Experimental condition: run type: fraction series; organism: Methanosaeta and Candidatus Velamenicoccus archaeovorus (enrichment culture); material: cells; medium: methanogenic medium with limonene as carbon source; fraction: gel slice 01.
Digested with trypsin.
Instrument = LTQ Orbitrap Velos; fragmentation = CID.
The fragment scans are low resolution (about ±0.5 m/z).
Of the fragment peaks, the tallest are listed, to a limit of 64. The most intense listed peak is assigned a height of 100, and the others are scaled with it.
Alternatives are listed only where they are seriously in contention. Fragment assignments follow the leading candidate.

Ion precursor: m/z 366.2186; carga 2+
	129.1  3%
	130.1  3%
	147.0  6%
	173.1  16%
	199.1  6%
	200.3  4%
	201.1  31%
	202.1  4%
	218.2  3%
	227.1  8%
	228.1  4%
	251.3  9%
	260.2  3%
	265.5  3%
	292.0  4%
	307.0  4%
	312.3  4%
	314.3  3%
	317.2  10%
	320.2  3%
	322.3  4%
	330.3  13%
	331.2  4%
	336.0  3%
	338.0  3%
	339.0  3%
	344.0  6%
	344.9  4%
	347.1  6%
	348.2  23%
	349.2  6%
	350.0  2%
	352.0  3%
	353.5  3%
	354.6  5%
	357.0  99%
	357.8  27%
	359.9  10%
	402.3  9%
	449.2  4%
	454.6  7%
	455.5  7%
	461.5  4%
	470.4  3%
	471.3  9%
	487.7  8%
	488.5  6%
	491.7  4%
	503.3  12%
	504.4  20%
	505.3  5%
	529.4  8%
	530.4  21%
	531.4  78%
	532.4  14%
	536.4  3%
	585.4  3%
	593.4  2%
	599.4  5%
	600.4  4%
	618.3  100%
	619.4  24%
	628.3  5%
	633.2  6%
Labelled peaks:
- 618.3: y6
- 357.0: precursor-H2O++
- 531.4: y5
- 201.1: b2
- 619.4: y6 iso1
- 173.1: a2
- 532.4: y5 iso1
- 330.3: b3
- 402.3: y4
- 147.0: y1
- 331.2: y3
- 218.2: y2
- 129.1: y1-H2O
- 585.4: b6
Potential peptides:
#1 ISEALAK - very high, 98%
Modified residues: none; Formula: C32H58N8O11; Monoisotopic mass: 730.4225 Da; Mass error: +0.2 ppm; Intensity explained: 56%; Backbone bonds with an ion: 6 of 6; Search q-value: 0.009; Order not fixed by the main ion series: none